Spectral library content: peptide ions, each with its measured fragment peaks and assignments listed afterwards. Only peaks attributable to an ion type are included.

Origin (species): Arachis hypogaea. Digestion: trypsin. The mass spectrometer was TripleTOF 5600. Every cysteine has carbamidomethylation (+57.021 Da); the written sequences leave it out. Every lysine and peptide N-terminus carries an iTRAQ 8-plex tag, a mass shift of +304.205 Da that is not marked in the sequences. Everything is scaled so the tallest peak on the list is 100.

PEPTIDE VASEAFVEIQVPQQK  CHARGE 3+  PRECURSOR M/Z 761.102
804.486,100 [y4];
909.482,58 [b6];
404.279,42 [b1];
1137.604,37 [b8];
691.385,29 [b4];
451.313,29 [y1];
1008.566,23 [b7];
475.310,18 [b2];
562.339,18 [b3];
305.211,16 [intact tag];
579.369,14 [y2];
354.172,7 [internal PQQ];
1250.706,6 [b9];
242.150,6 [internal IQ];
903.569,6 [y5];
787.456,5 [y4-NH3];
544.342,5 [b3-H2O];
1519.862,5 [y10]
P(correct): 99%